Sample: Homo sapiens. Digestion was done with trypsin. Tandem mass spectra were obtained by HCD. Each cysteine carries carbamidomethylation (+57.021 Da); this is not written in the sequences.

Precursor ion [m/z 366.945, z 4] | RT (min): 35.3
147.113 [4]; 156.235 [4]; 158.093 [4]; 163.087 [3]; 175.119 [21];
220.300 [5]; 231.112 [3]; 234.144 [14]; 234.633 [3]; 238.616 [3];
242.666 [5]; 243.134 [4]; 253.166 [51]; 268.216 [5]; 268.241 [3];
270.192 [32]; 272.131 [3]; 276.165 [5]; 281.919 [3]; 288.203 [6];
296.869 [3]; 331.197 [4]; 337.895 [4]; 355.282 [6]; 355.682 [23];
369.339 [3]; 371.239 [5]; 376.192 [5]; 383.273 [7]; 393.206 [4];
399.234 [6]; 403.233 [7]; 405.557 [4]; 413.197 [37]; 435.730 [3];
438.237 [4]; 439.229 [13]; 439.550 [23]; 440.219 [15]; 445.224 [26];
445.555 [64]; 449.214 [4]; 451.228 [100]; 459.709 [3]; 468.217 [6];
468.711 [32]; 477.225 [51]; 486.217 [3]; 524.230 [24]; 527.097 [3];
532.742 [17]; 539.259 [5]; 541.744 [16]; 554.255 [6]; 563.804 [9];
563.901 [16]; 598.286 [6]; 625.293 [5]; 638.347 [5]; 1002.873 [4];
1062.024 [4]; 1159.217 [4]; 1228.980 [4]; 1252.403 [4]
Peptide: IRLEQDRDYTR
Conf.: firm
Alternative assignments: nothing close
Bond coverage: 10 of 10 | Protein: Serine/threonine-protein kinase 10 (STK10, O94804) | Taxon: Homo sapiens | Measured neutral mass: 1463.751 Da | Residues the ladder does not order: none
Ions assigned: 158.093 (y1-NH3), 175.119 (y1), 243.134 (int(LE)), 253.166 (b2-NH3), 270.192 (b2), 276.165 (y2), 355.282 (a3), 355.682 (y5++), 383.273 (b3), 399.234 (int(RLE)), 413.197 (y6++), 439.229 (y3), 451.228 (y10+++), 468.217 (y7-H2O++), 468.711 (y7-NH3++), 477.225 (y7++), 486.217 (int(LEQD)), 532.742 (y8-H2O++), 541.744 (y8++), 554.255 (y4), 598.286 (y9++)